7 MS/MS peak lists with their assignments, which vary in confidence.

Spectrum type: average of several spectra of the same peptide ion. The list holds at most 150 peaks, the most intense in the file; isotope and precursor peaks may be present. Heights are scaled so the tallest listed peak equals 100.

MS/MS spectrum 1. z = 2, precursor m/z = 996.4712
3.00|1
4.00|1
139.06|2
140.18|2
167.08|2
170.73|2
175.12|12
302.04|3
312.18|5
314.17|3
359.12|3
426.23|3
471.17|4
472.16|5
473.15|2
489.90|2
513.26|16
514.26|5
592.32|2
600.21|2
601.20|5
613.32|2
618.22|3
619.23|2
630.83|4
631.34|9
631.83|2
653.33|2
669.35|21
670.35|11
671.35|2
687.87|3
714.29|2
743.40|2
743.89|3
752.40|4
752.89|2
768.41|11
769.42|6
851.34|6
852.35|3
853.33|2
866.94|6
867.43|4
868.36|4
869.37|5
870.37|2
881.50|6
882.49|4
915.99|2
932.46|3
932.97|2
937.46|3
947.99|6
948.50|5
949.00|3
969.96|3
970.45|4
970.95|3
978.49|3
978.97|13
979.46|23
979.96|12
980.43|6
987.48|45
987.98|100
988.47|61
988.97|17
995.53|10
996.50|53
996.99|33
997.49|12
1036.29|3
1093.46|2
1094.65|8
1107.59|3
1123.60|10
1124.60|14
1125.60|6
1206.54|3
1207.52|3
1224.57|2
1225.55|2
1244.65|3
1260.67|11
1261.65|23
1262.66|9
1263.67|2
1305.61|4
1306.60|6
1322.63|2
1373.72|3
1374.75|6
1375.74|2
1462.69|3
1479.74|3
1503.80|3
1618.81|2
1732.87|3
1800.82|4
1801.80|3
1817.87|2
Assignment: QMNDEIHQN(deam)LVGVSNHR
ID confidence: confident, 99%
Labelled peaks:
y1 175.12
y2 312.18
internal NDE 359.12
y3 426.23
b4-H2O 471.17
b4-NH3 472.16
y4 513.26
y4 13C 514.26
b5-H2O 600.21
b5-NH3 601.20
b5 618.22
b5 13C 619.23
y11^2 631.34
y11^2 13C 631.83
y6 669.35
y6 13C 670.35
y6 13C2 671.35
y12^2 687.87
b6-NH3 714.29
y13-H2O^2 743.40
y13-NH3^2 743.89
y13^2 752.40
y13^2 13C 752.89
y7 768.41
y7 13C 769.42
b7-NH3 851.34
b7-NH3 13C 852.35
y15^2 866.94
y15^2 13C 867.43
b7 868.36
b7 13C 869.37
b7 13C2 870.37
y8 881.50
y8 13C 882.49
y16^2 932.46
y16^2 13C 932.97
y9-H2O 978.49
y9-NH3 979.46
parent-H2O^2 987.48
parent-NH3^2 987.98
parent-NH3^2 13C 988.47
parent-NH3^2 13C2 988.97
b9-H2O 1093.46
y10-NH3 1107.59
y10 1124.60
y10 13C 1125.60
b10-H2O 1206.54
b10-NH3 1207.52
b10 1224.57
y11-NH3 1244.65
y11 1261.65
y11 13C 1262.66
y11 13C2 1263.67
b11-H2O 1305.61
b11-NH3 1306.60
y12 1374.75
y12 13C 1375.74
b13-NH3 1462.69
b13 1479.74
y13 1503.80
y14 1618.81
y15 1732.87
b16-NH3 1800.82
b16-NH3 13C 1801.80
b16 1817.87

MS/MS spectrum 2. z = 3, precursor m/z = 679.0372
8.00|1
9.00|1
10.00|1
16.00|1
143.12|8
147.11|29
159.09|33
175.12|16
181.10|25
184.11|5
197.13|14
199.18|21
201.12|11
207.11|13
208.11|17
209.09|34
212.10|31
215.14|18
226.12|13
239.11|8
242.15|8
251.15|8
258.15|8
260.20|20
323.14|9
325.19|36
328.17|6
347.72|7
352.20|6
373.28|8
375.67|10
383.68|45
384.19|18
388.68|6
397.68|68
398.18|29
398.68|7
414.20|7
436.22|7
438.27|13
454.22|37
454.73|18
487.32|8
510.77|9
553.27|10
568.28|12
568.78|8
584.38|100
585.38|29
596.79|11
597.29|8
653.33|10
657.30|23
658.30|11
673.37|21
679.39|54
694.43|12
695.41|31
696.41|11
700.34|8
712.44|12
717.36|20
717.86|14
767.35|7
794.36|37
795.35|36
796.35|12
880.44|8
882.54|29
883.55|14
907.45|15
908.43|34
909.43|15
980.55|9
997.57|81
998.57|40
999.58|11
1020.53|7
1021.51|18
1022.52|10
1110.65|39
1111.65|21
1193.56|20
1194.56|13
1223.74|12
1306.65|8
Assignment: QPFSNTHLIN(deam)GIQPNLLK
ID confidence: confident, 99%
Labelled peaks:
y1 147.11
internal PN-CO 184.11
b2-H2O 208.11
b2-NH3 209.09
internal PN 212.10
b2 226.12
internal TH 239.11
internal IQ 242.15
internal HL 251.15
y2 260.20
internal PNL 325.19
internal THL 352.20
y3 373.28
b7-H2O^2 397.68
b7-H2O^2 13C 398.18
b7-H2O^2 13C2 398.68
internal N(deam)GIQ 414.20
internal PNLL 438.27
b8-H2O^2 454.22
b8-H2O^2 13C 454.73
y4 487.32
b9-H2O^2 510.77
b10-H2O^2 568.28
b10-H2O^2 13C 568.78
y5 584.38
y5 13C 585.38
b11-H2O^2 596.79
b11-H2O^2 13C 597.29
b12-H2O^2 653.33
b6-H2O 657.30
b6-H2O 13C 658.30
parent-NH3^3 673.37
y6-NH3 695.41
y6-NH3 13C 696.41
y6 712.44
b13-H2O^2 717.36
b13-H2O^2 13C 717.86
b7-H2O 794.36
b7-NH3 795.35
b7-NH3 13C 796.35
y8 882.54
y8 13C 883.55
b8-H2O 907.45
b8-NH3 908.43
b8-NH3 13C 909.43
y9-NH3 980.55
y9 997.57
y9 13C 998.57
y9 13C2 999.58
b9-H2O 1020.53
b9-NH3 1021.51
b9-NH3 13C 1022.52
y10 1110.65
y10 13C 1111.65
b11-NH3 1193.56
b11-NH3 13C 1194.56
y11 1223.74
b12-NH3 1306.65

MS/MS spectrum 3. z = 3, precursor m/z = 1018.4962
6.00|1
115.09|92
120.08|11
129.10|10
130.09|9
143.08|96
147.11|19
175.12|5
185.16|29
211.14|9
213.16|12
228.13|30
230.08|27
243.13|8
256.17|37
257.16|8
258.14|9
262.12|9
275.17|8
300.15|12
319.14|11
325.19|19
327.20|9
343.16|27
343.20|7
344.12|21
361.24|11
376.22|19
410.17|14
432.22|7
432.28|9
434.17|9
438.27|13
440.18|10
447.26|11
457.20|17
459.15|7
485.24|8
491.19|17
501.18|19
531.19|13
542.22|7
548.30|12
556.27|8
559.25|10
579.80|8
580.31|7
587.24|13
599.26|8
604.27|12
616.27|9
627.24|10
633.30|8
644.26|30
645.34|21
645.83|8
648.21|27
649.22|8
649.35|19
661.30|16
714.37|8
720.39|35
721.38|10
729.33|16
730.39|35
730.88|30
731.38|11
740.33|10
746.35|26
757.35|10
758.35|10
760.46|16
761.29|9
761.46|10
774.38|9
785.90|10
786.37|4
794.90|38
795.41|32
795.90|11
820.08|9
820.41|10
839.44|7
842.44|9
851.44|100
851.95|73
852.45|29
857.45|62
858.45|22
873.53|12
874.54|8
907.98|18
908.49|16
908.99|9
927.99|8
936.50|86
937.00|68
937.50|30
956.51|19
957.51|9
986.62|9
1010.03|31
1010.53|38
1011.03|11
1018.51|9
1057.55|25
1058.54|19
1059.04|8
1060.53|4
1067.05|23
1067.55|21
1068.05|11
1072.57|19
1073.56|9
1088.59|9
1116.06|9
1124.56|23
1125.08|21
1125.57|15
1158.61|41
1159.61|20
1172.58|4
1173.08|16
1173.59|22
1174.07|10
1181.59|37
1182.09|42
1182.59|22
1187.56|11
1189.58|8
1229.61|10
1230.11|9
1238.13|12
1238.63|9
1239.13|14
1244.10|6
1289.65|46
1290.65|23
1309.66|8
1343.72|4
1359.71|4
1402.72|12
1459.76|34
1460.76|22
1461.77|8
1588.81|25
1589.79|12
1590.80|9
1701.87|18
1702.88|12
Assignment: QTGC(cam)AMLC(cam)AAN(deam)VQEAQDFALISQIATLK
ID confidence: possible, 60%
Labelled peaks:
immonium F 120.08
y1-H2O 129.10
y1-NH3 130.09
y1 147.11
y3 361.24
y4 432.28
b5-NH3 501.18
y7 760.46
y7 13C 761.46
y8 873.53
y8 13C 874.54
y9 986.62
y20-H2O^2 1057.55

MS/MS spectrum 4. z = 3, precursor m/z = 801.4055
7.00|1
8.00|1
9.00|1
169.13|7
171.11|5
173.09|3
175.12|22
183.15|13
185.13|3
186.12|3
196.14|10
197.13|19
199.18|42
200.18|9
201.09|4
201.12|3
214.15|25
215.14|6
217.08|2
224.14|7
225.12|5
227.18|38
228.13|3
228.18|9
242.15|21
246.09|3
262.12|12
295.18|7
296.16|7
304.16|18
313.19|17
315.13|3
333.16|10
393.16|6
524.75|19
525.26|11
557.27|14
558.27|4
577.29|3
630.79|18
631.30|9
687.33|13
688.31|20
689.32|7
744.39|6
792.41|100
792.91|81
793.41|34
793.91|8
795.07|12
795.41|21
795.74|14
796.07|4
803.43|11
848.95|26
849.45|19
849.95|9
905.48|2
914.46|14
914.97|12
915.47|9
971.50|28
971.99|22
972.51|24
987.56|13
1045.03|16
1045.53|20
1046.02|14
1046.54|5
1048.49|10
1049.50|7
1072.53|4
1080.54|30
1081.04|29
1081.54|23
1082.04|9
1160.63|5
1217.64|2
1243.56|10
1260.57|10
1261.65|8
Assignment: QLAFN(deam)MLPLLPDSEGSVREER
ID confidence: confident, 99%
Labelled peaks:
y1 175.12
internal LA 185.13
internal LL-CO 199.18
internal LL-CO 13C 200.18
a2 214.15
internal SE 217.08
b2-H2O 224.14
b2-NH3 225.12
internal LL 227.18
internal LL 13C 228.18
b2 242.15
b3-H2O 295.18
b3-NH3 296.16
y2 304.16
b3 313.19
y9^2 524.75
y9^2 13C 525.26
b5-H2O 557.27
b5-H2O 13C 558.27
y11^2 630.79
y11^2 13C 631.30
y12^2 687.33
b6-H2O 688.31
b6-H2O 13C 689.32
y14^2 792.41
y14^2 13C 792.91
y14^2 13C2 793.41
y14^2 13C3 793.91
parent-H2O^3 795.41
parent-H2O^3 13C 795.74
parent-H2O^3 13C2 796.07
y15^2 848.95
y15^2 13C 849.45
y15^2 13C2 849.95
y16^2 914.46
y16^2 13C 914.97
y16^2 13C2 915.47
y17^2 971.99
y9 1048.49
y9 13C 1049.50
y19-NH3^2 1072.53
y11-NH3 1243.56
y11 1260.57

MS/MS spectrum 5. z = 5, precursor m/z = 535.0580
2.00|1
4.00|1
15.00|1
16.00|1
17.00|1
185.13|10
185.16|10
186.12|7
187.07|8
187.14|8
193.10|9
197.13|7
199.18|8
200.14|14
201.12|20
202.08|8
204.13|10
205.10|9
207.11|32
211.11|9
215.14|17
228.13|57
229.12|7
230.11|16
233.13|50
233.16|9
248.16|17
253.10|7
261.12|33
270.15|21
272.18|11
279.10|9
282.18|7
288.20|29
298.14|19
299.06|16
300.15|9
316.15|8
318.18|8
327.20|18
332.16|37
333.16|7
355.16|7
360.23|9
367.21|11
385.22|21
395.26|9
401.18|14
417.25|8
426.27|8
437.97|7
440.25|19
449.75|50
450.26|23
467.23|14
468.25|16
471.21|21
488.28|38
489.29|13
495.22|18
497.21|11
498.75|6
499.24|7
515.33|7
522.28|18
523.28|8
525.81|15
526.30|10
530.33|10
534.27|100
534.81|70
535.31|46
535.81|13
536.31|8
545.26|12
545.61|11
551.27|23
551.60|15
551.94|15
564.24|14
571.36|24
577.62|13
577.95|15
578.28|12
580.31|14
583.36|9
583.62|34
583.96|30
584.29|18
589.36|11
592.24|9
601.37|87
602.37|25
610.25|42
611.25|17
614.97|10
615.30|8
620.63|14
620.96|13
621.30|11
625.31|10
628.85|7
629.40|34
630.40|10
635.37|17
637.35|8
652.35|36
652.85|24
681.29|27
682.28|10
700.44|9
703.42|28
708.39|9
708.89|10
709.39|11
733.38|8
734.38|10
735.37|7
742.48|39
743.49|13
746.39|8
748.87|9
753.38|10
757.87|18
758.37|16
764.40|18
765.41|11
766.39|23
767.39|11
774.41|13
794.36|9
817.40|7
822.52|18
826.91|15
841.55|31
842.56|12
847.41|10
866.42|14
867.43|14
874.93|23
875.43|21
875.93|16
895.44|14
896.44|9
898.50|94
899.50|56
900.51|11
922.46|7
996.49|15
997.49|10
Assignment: PYAYDALEPHFDKQTMEIHHTK
ID confidence: confident, 99%
Labelled peaks:
a2 233.13
y2 248.16
b2 261.12
internal DAL 300.15
y5^2 318.18
b3 332.16
b3 13C 333.16
y3-H2O 367.21
y3 385.22
a4 467.23
b4 495.22
internal PHFD 497.21
y8^2 498.75
y8^2 13C 499.24
y4 522.28
y4 13C 523.28
y13^3 551.27
y13^3 13C 551.60
y13^3 13C2 551.94
y14^3 583.62
y14^3 13C 583.96
y14^3 13C2 584.29
b5-H2O 592.24
b5 610.25
b5 13C 611.25
internal PHFDK 625.31
y5 635.37
b6 681.29
b6 13C 682.28
y6-H2O 746.39
y12-H2O^2 748.87
internal PHFDKQ 753.38
y12^2 757.87
y12^2 13C 758.37
y6 764.40
y6 13C 765.41
y13-H2O^2 817.40
y14-NH3^2 866.42
y14^2 874.93
y14^2 13C 875.43
y14^2 13C2 875.93
y7 895.44
y7 13C 896.44
y8 996.49
y8 13C 997.49

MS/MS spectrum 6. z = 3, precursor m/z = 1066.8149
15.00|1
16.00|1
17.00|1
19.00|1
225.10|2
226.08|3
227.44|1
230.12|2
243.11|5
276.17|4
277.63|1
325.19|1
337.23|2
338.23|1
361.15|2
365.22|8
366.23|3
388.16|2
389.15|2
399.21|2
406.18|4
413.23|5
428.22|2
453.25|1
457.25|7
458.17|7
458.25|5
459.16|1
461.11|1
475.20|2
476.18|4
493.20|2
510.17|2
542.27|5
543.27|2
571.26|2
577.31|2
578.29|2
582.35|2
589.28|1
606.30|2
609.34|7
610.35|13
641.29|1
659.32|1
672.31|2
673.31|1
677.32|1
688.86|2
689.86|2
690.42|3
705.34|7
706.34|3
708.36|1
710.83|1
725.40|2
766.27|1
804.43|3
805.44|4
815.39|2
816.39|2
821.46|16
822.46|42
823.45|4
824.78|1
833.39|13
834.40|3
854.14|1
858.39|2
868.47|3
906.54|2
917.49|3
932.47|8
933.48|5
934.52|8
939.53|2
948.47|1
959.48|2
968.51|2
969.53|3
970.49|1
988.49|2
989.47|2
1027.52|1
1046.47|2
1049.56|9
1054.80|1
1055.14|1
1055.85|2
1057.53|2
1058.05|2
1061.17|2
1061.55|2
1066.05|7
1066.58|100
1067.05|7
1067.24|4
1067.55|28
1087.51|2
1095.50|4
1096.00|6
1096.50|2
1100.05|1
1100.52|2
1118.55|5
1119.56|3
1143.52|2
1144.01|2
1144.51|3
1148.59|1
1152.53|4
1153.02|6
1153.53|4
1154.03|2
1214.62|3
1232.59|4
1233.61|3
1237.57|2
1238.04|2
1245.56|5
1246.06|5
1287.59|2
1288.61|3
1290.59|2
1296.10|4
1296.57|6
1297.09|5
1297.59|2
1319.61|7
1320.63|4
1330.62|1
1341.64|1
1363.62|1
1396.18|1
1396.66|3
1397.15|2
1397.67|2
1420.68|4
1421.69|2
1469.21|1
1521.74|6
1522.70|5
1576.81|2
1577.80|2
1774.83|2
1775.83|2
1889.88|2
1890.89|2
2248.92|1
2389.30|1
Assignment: QNYALTWNGGWDN(deam)GVTTSNWVQYEHTR
ID confidence: possible, 55%
Other possibilities: QNYALTWN(deam)GGWDNGVTTSNWVQYEHTR [possible, 40%]
The site of the modification is ambiguous.
Labelled peaks, taking the likeliest candidate:
b2-H2O 225.10
b2-NH3 226.08
b2 243.11
y2 276.17
b3-H2O 388.16
b3-NH3 389.15
b3 406.18
y3 413.23
y4 542.27
y4 13C 543.27
y5 705.34
y5 13C 706.34
y11^2 710.83
y6-H2O 815.39
y6 833.39
y6 13C 834.40
y7 932.47
y7 13C 933.48
b10-H2O 1087.51
y19-H2O^2 1095.50
y19-H2O^2 13C 1096.00
y19-H2O^2 13C2 1096.50
y8 1118.55
y8 13C 1119.56
y20-H2O^2 1152.53
y20-NH3^2 1153.02
y20-NH3^2 13C 1153.53
y20-NH3^2 13C2 1154.03
y9 1232.59
y9 13C 1233.61
y21-H2O^2 1245.56
y21-H2O^2 13C 1246.06
y22-H2O^2 1296.10
y22-NH3^2 1296.57
y10 1319.61
y10 13C 1320.63
y11 1420.68
y11 13C 1421.69
y12 1521.74
y15-H2O 1774.83
y15-H2O 13C 1775.83
y16-H2O 1889.88
y16-H2O 13C 1890.89

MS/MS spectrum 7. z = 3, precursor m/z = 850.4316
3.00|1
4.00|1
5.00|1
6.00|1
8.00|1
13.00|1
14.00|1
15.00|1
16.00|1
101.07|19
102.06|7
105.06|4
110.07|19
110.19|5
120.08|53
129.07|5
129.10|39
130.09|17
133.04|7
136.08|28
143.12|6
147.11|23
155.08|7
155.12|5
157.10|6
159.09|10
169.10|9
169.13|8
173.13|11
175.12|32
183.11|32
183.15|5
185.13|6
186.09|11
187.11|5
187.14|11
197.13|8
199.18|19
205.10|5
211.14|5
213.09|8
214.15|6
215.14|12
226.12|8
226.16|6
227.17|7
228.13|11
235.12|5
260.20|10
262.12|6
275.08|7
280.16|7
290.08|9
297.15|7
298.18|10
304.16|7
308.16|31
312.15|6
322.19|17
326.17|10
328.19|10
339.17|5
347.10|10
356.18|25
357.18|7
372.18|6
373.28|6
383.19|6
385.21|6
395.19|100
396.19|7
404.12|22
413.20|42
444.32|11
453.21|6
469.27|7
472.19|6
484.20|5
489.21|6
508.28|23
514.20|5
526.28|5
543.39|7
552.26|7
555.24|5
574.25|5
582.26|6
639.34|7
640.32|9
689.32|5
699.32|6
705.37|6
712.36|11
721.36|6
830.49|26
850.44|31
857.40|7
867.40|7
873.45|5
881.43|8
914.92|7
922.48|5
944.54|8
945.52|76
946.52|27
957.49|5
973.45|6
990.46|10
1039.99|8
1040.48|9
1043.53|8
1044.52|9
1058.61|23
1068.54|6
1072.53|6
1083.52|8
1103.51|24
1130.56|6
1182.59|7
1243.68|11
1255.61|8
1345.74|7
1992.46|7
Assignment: Q(pyro)TISLGGC(cam)EIYTGQLN(deam)GTEVALLK
ID confidence: confident, 99%
Labelled peaks:
immonium Q 101.07
immonium E 102.06
y1-H2O 129.10
y1-NH3 130.09
immonium C(cam) 133.04
immonium Y 136.08
y1 147.11
y3^2 187.14
b2 213.09
internal LGG 228.13
y2 260.20
internal GGC(cam) 275.08
a3 298.18
b3-H2O 308.16
b3 326.17
internal GC(cam)E 347.10
internal QLN(deam) 357.18
y3 373.28
a4 385.21
b4-H2O 395.19
b4-H2O 13C 396.19
internal GGC(cam)E 404.12
b4 413.20
y4 444.32
b5-H2O 508.28
b5 526.28
y5 543.39
b7 640.32
y8 830.49
parent^3 850.44
y9 945.52
y9 13C 946.52
y10 1058.61
y12 1243.68

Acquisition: Sample: Escherichia coli. Frag. method: HCD.